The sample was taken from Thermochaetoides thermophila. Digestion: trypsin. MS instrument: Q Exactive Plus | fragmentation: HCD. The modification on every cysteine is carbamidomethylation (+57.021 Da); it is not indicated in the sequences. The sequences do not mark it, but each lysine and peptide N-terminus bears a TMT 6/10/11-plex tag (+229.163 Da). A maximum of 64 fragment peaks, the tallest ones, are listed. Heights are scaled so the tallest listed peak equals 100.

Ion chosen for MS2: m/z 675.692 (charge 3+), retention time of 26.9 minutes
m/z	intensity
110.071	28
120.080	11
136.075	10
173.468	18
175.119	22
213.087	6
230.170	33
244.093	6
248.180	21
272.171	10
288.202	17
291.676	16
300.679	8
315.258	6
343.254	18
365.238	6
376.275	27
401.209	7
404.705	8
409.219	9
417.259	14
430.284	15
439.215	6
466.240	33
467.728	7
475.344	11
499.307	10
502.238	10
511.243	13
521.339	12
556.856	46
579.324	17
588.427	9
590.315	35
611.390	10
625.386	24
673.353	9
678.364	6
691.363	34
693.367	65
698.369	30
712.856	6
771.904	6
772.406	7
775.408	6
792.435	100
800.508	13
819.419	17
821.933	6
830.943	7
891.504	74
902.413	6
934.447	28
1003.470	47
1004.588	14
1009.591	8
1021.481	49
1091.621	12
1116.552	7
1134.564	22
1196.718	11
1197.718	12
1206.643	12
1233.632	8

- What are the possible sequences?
  1. LSCTQDSLVVNLGYAR, very high, 99%

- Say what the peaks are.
  imm. Y: 136.075
y1: 175.119
intact tag: 230.170
QD internal: 244.093
a1: 315.258
b1: 343.254
y3: 409.219
b2: 430.284
y4: 466.240
y5: 579.324
b3: 590.315
b4-H2O: 673.353
b4: 691.363
y6: 693.367
y7-NH3: 775.408
y7: 792.435
b5: 819.419
y8: 891.504
b6: 934.447
b7-H2O: 1003.470
y9: 1004.588
b7: 1021.481
y10: 1091.621
b8-H2O: 1116.552
b8: 1134.564
y11: 1206.643
b9: 1233.632